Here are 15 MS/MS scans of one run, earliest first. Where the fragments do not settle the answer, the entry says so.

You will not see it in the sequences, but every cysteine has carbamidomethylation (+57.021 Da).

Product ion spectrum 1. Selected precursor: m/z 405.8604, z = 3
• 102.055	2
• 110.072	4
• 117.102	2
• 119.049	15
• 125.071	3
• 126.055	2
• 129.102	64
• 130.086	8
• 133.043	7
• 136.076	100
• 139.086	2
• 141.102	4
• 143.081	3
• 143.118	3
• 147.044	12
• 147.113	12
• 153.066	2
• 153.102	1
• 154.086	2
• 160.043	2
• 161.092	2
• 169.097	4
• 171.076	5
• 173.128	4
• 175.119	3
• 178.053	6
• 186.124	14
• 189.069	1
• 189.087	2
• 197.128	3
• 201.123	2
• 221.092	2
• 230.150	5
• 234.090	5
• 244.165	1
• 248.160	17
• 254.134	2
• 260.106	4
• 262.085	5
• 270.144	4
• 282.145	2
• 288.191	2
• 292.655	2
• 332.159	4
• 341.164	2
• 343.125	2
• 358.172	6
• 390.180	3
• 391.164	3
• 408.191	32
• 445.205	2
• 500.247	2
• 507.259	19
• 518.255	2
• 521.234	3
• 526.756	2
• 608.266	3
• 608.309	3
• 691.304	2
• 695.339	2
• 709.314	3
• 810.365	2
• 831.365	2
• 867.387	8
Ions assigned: 129.102 = y1-H2O+; 130.086 = y1-NH3+; 133.043 = Imm-C(cam); 136.076 = Imm-Y; 147.113 = y1+; 161.092 = int(ST-CO); 171.076 = int(ST-H2O); 173.128 = int(TV-CO); 186.124 = int(GK); 189.087 = int(ST); 201.123 = int(TV); 221.092 = b2+; 230.150 = y2-H2O+; 234.090 = int(CT-CO); 248.160 = y2+; 254.134 = y4++; 260.106 = int(VC); 262.085 = int(CT); 332.159 = b3-NH3+; 358.172 = int(GKGD); 390.180 = y3-H2O+; 391.164 = y3-NH3+; 408.191 = y3+; 507.259 = y4+; 521.234 = b5+; 526.756 = y10++; 608.266 = b6+; 608.309 = y5+; 691.304 = b7-H2O+; 695.339 = y6+; 709.314 = b7+; 810.365 = y7+; 867.387 = y8+
Proposed peptide: YGKGDSTVCTK
Confidence in the match: 99%
Modifications: only the fixed ones
Formula: C50H82N14O19S
Share of listed intensity explained: 78%
Bond coverage: 10 of 10
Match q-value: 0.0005

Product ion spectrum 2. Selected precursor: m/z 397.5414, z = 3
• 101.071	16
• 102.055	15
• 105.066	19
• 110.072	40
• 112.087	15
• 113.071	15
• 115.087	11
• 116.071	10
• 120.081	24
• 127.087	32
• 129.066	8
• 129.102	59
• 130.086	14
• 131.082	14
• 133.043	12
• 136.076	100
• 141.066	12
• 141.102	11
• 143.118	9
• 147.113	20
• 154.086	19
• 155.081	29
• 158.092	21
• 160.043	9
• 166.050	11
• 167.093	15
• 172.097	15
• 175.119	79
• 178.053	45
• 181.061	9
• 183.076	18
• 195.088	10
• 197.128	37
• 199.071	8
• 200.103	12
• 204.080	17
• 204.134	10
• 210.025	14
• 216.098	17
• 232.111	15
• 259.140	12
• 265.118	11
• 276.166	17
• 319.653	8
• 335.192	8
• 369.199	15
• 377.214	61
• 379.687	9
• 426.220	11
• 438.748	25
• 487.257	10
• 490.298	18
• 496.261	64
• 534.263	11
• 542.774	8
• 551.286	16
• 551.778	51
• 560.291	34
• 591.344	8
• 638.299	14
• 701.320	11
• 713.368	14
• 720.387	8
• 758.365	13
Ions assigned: 101.071 = Imm-Q; 102.055 = Imm-E; 112.087 = Imm-R-NH3; 158.092 = y1-NH3+; 175.119 = y1+; 183.076 = b2-NH3+; 200.103 = b2+; 259.140 = y2-NH3+; 276.166 = y2+; 377.214 = y3+; 438.748 = y7++; 487.257 = y8-H2O++; 490.298 = y4+; 496.261 = y8++; 551.286 = y9-H2O++; 551.778 = y9-NH3++; 560.291 = y9++; 591.344 = y5+; 701.320 = b6+; 720.387 = y6+
Proposed peptide: AQDRETLTTR
Confidence in the match: 99%
Modifications: none
Formula: C47H83N17O19
Share of listed intensity explained: 39%
Bond coverage: 9 of 9
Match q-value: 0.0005

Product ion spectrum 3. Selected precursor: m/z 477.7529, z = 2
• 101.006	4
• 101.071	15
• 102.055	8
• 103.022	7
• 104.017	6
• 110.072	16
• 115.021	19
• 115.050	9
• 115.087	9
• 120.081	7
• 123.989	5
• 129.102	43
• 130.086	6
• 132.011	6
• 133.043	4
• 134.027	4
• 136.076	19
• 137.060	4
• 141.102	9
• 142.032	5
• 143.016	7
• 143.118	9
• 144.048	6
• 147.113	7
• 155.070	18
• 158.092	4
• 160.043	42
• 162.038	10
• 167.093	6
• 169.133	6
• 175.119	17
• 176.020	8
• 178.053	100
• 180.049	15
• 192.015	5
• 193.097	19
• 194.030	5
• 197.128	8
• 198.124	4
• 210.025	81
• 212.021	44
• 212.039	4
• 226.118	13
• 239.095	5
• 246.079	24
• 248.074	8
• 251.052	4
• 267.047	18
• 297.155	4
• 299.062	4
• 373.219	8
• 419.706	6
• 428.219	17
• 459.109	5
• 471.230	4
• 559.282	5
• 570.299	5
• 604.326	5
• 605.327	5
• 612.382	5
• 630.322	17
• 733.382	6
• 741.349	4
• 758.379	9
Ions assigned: 101.071 = Imm-Q; 158.092 = y1-NH3+; 169.133 = a2+; 175.119 = y1+; 197.128 = b2+; 373.219 = y3+; 419.706 = y8-NH3++; 428.219 = y8++; 559.282 = y5+; 630.322 = y6+; 741.349 = y7-NH3+; 758.379 = y7+
Proposed peptide: VPQAADTPR
Confidence in the match: 90%
Modifications: none
Formula: C40H67N13O14
Share of listed intensity explained: 14%
Bond coverage: 6 of 8
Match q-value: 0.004

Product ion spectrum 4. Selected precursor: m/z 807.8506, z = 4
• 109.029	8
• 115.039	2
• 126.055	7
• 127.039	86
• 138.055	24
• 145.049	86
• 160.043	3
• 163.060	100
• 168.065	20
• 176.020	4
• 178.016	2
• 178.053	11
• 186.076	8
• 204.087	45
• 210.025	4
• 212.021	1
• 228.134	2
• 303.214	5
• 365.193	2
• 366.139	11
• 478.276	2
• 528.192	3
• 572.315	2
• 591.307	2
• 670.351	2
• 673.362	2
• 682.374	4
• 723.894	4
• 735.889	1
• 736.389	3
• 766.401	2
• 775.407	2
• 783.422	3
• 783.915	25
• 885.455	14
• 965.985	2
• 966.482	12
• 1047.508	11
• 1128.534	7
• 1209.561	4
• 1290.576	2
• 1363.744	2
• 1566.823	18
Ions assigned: none
Proposed peptide: unassigned

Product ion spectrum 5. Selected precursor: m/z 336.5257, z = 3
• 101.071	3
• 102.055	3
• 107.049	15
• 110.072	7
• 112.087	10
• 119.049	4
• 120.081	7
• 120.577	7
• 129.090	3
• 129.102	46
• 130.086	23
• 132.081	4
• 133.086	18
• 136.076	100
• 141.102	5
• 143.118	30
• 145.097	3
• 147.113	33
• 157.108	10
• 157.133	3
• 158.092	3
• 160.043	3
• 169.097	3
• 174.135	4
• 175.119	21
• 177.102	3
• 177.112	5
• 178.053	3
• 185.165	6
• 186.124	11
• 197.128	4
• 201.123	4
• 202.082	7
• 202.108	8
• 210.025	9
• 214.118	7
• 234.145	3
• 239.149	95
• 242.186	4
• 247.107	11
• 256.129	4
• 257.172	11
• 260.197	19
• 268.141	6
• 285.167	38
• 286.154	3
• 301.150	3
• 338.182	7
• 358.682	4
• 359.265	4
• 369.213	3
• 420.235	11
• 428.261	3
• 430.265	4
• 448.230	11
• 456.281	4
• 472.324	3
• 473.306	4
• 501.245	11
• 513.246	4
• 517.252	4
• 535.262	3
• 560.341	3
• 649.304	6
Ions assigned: 101.071 = Imm-Q; 112.087 = Imm-R-NH3; 129.102 = y1-H2O+; 130.086 = y1-NH3+; 136.076 = Imm-Y; 147.113 = y1+; 242.186 = y2-H2O+; 257.172 = a2+; 260.197 = y2+; 268.141 = b2-NH3+; 285.167 = b2+; 301.150 = int(SNV); 359.265 = y3+; 420.235 = a3+; 448.230 = b3+; 456.281 = y4-NH3+; 473.306 = y4+; 517.252 = b4-H2O+; 535.262 = b4+; 560.341 = y5+; 649.304 = b5+
Proposed peptide: RQYSNVLK
Confidence in the match: 99%
Modifications: none
Formula: C44H74N14O13
Share of listed intensity explained: 48%
Bond coverage: 6 of 7
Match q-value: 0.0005

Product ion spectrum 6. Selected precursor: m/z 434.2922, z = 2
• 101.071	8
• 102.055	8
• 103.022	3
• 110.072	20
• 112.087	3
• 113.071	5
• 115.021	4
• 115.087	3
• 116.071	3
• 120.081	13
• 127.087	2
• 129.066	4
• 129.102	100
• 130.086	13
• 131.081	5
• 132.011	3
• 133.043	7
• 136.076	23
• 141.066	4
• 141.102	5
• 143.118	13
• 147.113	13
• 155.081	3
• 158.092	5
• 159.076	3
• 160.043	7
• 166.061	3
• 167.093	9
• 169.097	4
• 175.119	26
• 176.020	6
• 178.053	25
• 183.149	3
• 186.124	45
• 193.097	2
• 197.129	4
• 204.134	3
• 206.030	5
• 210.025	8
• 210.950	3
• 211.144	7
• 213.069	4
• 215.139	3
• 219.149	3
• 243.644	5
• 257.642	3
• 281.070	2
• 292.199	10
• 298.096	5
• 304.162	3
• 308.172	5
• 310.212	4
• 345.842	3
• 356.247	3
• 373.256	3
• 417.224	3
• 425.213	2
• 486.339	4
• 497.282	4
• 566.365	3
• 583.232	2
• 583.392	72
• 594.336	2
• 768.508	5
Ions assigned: 112.087 = Imm-R-NH3; 129.102 = a2+; 158.092 = y1-NH3+; 175.119 = y1+; 292.199 = y5++; 310.212 = int(PLV); 356.247 = y6++; 373.256 = y3+; 486.339 = y4+; 566.365 = y5-NH3+; 583.392 = y5+; 768.508 = y7+
Proposed peptide: VGKPLVVR
Confidence in the match: 95%
Modifications: none
Formula: C40H74N12O9
Share of listed intensity explained: 40%
Bond coverage: 6 of 7
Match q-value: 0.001

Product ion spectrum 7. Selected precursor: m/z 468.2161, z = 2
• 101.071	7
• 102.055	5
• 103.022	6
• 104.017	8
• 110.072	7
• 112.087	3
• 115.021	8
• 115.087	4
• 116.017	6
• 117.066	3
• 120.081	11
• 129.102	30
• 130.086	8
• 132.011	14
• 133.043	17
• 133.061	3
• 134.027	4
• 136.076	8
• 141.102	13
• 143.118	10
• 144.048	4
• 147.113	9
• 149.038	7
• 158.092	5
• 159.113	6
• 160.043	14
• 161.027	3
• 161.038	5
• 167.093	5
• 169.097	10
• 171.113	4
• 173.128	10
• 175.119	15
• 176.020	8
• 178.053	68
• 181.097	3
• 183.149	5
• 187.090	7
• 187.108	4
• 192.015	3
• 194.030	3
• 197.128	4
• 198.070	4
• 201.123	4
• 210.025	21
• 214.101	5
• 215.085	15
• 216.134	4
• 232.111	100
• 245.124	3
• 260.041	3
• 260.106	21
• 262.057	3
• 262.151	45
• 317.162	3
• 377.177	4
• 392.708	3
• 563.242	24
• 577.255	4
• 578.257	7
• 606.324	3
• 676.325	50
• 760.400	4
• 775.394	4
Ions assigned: 102.055 = Imm-E; 112.087 = Imm-R-NH3; 133.043 = a1+; 143.118 = int(LG-CO); 158.092 = y1-NH3+; 171.113 = int(LG); 175.119 = y1+; 232.111 = a2+; 245.124 = y2-NH3+; 260.106 = b2+; 262.151 = y2+; 377.177 = y3+; 563.242 = y5+; 676.325 = y6+; 775.394 = y7+
Proposed peptide: CVLGEDSR
Confidence in the match: 85%
Competing matches: CVLDADSR (confidence 10%)
Modifications: only the fixed ones
Formula: C36H62N12O15S
Share of listed intensity explained: 44%
Bond coverage: 6 of 7
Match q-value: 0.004

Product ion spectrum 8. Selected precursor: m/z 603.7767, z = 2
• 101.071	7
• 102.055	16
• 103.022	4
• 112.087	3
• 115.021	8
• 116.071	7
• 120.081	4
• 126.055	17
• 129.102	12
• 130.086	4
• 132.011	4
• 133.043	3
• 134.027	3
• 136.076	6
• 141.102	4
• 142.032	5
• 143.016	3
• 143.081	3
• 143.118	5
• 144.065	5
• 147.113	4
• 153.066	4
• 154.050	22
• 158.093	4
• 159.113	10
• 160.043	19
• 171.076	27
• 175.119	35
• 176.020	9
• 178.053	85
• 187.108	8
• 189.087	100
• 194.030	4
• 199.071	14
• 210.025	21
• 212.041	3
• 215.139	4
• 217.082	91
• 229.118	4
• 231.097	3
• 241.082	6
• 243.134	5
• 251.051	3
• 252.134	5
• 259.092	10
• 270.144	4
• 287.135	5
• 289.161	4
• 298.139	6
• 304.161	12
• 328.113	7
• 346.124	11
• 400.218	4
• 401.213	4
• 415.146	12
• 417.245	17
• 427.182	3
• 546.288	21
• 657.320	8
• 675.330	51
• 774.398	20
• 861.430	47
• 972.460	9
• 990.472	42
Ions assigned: 102.055 = Imm-E; 112.087 = Imm-R-NH3; 158.093 = y1-NH3+; 159.113 = int(SV-CO); 175.119 = y1+; 187.108 = int(SV); 189.087 = a2+; 199.071 = b2-H2O+; 215.139 = int(EI-CO); 217.082 = b2+; 229.118 = int(VE); 231.097 = int(EE-CO); 241.082 = int(EE-H2O); 243.134 = int(EI); 259.092 = int(EE); 287.135 = y2-NH3+; 304.161 = y2+; 328.113 = b3-H2O+; 346.124 = b3+; 400.218 = y3-NH3+; 415.146 = b4-H2O+; 417.245 = y3+; 546.288 = y4+; 657.320 = y5-H2O+; 675.330 = y5+; 774.398 = y6+; 861.430 = y7+; 972.460 = y8-H2O+; 990.472 = y8+
Proposed peptide: SEESVEEIER
Confidence in the match: 99%
Modifications: none
Formula: C48H79N13O23
Share of listed intensity explained: 64%
Bond coverage: 8 of 9
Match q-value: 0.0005

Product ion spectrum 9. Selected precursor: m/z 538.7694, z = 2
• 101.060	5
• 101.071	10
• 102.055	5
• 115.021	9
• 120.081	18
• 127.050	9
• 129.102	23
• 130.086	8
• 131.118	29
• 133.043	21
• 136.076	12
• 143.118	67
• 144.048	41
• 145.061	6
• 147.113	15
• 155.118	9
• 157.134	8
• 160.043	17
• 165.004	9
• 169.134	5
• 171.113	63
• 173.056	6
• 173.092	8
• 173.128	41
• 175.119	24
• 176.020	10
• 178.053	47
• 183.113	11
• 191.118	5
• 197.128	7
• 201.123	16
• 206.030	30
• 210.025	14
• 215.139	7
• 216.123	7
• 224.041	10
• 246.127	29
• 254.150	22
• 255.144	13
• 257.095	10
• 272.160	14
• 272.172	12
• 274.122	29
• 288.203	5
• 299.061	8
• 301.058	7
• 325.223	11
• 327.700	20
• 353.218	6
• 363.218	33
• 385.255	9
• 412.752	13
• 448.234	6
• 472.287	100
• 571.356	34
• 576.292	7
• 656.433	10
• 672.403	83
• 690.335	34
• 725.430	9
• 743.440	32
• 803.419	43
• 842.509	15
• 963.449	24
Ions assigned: 101.071 = Imm-Q; 133.043 = Imm-C(cam); 175.119 = y1+; 246.127 = a2+; 274.122 = b2+; 288.203 = y2+; 448.234 = y3+; 576.292 = y4+; 690.335 = y5+; 803.419 = y6+; 963.449 = y7+
Proposed peptide: ICINQCIR
Confidence in the match: 99%
Modifications: only the fixed ones
Formula: C43H77N15O13S2
Share of listed intensity explained: 18%
Bond coverage: 7 of 7
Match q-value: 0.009

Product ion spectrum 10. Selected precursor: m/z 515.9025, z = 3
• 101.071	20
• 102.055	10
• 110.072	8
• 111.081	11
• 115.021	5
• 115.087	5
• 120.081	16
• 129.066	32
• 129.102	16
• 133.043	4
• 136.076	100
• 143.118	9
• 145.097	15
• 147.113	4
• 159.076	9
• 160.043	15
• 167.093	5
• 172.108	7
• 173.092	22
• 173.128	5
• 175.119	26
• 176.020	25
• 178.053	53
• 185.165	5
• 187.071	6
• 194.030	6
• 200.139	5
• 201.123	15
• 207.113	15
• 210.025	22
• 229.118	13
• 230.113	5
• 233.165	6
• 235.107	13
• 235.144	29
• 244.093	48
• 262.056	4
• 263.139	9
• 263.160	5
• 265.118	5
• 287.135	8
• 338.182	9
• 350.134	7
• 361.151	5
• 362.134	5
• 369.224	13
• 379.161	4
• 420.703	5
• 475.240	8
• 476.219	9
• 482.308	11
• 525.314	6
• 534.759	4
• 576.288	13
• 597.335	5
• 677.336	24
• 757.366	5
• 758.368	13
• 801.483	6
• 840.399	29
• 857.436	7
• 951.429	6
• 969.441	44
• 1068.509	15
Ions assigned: 101.071 = a2+; 102.055 = Imm-E; 110.072 = Imm-H; 129.066 = b2+; 136.076 = Imm-Y; 159.076 = int(DA-CO); 175.119 = y1+; 187.071 = int(DA); 201.123 = int(VE-CO); 207.113 = int(AY-CO); 229.118 = int(VE); 235.107 = int(AY); 235.144 = int(YV-CO); 244.093 = b3+; 263.139 = int(YV); 265.118 = int(YT); 338.182 = y2+; 350.134 = int(DAY); 420.703 = y6++; 475.240 = y3+; 476.219 = y7-H2O++; 534.759 = y8++; 576.288 = y4+; 677.336 = y5+; 840.399 = y6+; 951.429 = y7-H2O+; 969.441 = y7+; 1068.509 = y8+
Proposed peptide: AGDAYVEYTTHYR
Confidence in the match: 99%
Modifications: none
Formula: C69H96N18O23
Share of listed intensity explained: 59%
Bond coverage: 10 of 12
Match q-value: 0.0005
Probably co-isolated: TAVCDIPPR (2+), giving 173.092 = b2+; 369.224 = y3+; 482.308 = y4+; 597.335 = y5+; 757.366 = y6+

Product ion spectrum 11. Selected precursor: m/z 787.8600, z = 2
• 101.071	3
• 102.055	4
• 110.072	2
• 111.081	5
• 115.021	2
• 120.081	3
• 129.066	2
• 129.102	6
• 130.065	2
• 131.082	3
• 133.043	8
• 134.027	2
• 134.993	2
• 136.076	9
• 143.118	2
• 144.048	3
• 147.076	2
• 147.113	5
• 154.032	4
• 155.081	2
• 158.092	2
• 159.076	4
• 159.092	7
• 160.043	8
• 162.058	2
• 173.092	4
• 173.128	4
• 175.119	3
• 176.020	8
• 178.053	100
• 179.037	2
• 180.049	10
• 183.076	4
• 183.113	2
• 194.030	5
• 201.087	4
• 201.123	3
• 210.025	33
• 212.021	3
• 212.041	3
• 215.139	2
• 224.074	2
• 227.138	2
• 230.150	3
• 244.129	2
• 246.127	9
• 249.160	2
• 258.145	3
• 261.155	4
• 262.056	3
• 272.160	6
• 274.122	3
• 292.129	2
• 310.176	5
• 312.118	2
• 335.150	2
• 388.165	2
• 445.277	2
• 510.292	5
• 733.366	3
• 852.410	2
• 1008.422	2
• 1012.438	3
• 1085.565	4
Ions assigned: 101.071 = Imm-Q; 102.055 = Imm-E; 129.102 = y1-H2O+; 131.082 = a2+; 133.043 = Imm-C(cam); 136.076 = Imm-Y; 147.113 = y1+; 159.076 = b2+; 244.129 = y2-NH3+; 261.155 = y2+; 272.160 = b3+; 445.277 = y4+; 852.410 = y7+; 1012.438 = y8+
Proposed peptide: SALYQCYEDAINK
Confidence in the match: 90%
Modifications: only the fixed ones
Formula: C68H103N17O24S
Share of listed intensity explained: 17%
Bond coverage: 7 of 12
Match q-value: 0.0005

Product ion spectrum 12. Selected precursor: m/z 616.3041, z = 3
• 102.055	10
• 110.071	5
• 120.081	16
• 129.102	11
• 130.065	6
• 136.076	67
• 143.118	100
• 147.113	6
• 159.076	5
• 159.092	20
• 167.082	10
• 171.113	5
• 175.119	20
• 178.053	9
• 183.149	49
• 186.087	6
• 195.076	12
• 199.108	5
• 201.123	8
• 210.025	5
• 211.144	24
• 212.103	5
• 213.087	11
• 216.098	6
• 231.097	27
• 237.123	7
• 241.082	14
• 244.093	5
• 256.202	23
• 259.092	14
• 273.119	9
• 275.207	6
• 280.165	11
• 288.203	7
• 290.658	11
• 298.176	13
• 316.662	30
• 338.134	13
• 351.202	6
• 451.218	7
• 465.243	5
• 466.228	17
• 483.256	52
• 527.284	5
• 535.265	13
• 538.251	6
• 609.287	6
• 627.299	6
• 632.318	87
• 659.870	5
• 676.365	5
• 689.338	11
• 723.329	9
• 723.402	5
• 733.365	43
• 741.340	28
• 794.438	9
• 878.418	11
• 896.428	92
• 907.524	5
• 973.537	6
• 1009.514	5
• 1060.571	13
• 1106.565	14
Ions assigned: 102.055 = a1+; 136.076 = Imm-Y; 159.076 = int(SA); 171.113 = int(TP-CO); 175.119 = y1+; 183.149 = int(PL-CO); 186.087 = int(AN); 199.108 = int(TP); 201.123 = int(LS); 211.144 = int(PL); 212.103 = int(NP); 231.097 = a2+; 241.082 = b2-H2O+; 259.092 = b2+; 273.119 = int(SAN); 280.165 = int(PLS-H2O); 288.203 = y2+; 298.176 = int(PLS); 316.662 = y5++; 338.134 = b3-H2O+; 451.218 = b4-H2O+; 483.256 = int(PLSAN); 535.265 = y4+; 538.251 = b5-H2O+; 609.287 = b6-H2O+; 627.299 = b6+; 632.318 = y5+; 723.329 = b7-H2O+; 733.365 = y6+; 741.340 = b7+; 878.418 = y7-H2O+; 896.428 = y7+; 1009.514 = y8+; 1106.565 = y9+
Proposed peptide: EEPLSANPLYTPSCLR
Confidence in the match: 99%
Modifications: only the fixed ones
Formula: C80H127N21O27S
Share of listed intensity explained: 67%
Bond coverage: 10 of 15
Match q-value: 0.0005

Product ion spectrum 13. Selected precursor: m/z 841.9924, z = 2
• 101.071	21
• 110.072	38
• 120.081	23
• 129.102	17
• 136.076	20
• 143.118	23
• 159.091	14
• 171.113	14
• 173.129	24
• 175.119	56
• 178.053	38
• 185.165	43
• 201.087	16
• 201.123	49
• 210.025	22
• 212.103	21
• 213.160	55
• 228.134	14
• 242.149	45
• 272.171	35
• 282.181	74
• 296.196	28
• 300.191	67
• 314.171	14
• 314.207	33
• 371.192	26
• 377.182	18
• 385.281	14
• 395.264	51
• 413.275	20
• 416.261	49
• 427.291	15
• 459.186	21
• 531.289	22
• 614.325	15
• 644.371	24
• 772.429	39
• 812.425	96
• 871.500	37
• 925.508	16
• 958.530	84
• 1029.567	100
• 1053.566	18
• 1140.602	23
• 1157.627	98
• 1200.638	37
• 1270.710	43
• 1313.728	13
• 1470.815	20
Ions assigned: 101.071 = Imm-Q; 173.129 = int(LS-CO); 175.119 = y1+; 185.165 = a2+; 201.123 = int(LS); 213.160 = b2+; 228.134 = int(VQ); 242.149 = int(LQ); 282.181 = b3-H2O+; 296.196 = int(LSL-H2O); 300.191 = b3+; 314.207 = int(LSL); 385.281 = a4+; 395.264 = b4-H2O+; 413.275 = b4+; 416.261 = y3+; 427.291 = int(LSLL); 531.289 = y4+; 644.371 = y5+; 772.429 = y6+; 871.500 = y7+; 958.530 = y8+; 1029.567 = y9+; 1140.602 = y10-NH3+; 1157.627 = y10+; 1270.710 = y11+; 1470.815 = y13+
Proposed peptide: VLSLLQASVQLDQLR
Confidence in the match: 99%
Modifications: none
Formula: C74H131N21O23
Share of listed intensity explained: 67%
Bond coverage: 12 of 14
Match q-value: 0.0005

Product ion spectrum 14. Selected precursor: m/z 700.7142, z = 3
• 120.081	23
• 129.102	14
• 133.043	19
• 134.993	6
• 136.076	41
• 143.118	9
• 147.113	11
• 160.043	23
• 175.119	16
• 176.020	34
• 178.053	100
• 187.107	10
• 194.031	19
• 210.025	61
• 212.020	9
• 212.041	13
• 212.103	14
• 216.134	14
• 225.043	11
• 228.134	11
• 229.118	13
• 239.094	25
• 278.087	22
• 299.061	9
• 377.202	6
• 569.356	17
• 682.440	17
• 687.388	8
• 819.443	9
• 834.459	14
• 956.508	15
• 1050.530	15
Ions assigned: none
Proposed peptide: no reliable match

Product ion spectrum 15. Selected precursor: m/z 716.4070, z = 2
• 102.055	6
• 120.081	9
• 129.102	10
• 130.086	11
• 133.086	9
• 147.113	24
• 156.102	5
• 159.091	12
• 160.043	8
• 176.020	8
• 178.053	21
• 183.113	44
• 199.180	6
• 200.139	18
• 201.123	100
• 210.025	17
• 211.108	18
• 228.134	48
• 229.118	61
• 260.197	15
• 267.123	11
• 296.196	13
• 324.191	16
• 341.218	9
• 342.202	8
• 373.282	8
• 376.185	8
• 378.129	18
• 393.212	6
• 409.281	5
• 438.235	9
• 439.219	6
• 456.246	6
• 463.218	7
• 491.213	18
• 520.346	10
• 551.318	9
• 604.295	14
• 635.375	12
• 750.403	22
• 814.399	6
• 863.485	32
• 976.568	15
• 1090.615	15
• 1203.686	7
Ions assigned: 102.055 = a1+; 120.081 = Imm-F; 129.102 = y1-H2O+; 130.086 = y1-NH3+; 147.113 = y1+; 200.139 = int(LN-CO); 201.123 = a2+; 211.108 = b2-H2O+; 228.134 = int(LN); 229.118 = b2+; 260.197 = y2+; 324.191 = b3-H2O+; 341.218 = int(LNL); 342.202 = b3+; 373.282 = y3+; 376.185 = int(DFL); 378.129 = int(DDF); 438.235 = b4-H2O+; 439.219 = b4-NH3+; 456.246 = b4+; 491.213 = int(LDDF); 520.346 = y4+; 551.318 = b5-H2O+; 635.375 = y5+; 750.403 = y6+; 863.485 = y7+; 976.568 = y8+; 1090.615 = y9+; 1203.686 = y10+
Proposed peptide: EVLNLLDDFLIK
Confidence in the match: 99%
Modifications: none
Formula: C67H110N14O20
Share of listed intensity explained: 74%
Bond coverage: 10 of 11
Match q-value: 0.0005

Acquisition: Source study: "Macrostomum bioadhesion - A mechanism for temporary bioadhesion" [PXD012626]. Source organism: Macrostomum lignano. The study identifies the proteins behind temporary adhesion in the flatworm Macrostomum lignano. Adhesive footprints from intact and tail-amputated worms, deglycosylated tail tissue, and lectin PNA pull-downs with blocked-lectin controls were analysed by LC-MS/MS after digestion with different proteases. Sample details: strain: DV1; material: adhesive footprints. The digest was prepared with trypsin. Spectra were recorded on Q Exactive using HCD fragmentation.